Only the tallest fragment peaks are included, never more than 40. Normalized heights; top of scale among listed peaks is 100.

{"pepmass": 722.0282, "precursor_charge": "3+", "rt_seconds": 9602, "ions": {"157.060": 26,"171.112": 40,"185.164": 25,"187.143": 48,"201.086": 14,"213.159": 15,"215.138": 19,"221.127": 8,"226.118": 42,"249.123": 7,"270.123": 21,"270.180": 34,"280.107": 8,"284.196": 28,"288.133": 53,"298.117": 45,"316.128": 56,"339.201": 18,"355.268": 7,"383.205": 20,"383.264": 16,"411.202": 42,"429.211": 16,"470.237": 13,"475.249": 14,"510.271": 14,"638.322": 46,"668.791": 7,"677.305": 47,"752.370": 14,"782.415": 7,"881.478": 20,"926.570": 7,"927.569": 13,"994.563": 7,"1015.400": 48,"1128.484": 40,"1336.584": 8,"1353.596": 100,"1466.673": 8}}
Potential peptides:
- EWLVAVLPQIC[Methylthio]NNPAGHEK	0.99
Molecular formula: C96H150N26O27S2
Explained intensity: 76%
Protein's organism: Saccharomyces cerevisiae
Measured neutral mass: 2163.063 Da
Residues whose order the peaks leave open: E1-W2, V4-V6, P8-Q9, C11-N12, P14-A15, G16-K19
What each peak is:
470.237  y4
638.322  y6 +PA
752.370  y7 +N
1015.400  y9 +C[Methylthio]N
1128.484  y10 +I
1353.596  y12 +PQ
677.305  y12++
1466.673  y13 +L
316.128  b2 +EW
429.211  b3 +L
1336.584  y12-NH3
668.791  y12-NH3++
298.117  b2-H2O
411.202  b3-H2O
510.271  b4-H2O
288.133  a2
171.112  internal VA
185.164  internal LV-CO
213.159  internal LV
226.118  internal PQ
270.180  internal VAV
284.196  internal LVA
339.201  internal LPQ
383.264  internal LVAV

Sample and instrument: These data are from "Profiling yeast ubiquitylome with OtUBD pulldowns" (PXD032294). Taxon: Saccharomyces cerevisiae. Sample details: material: whole cell lysate, affinity pulldown eluate; medium: YPD; time: mid-exponential phase. Digestion was done with trypsin. MS used: Q Exactive.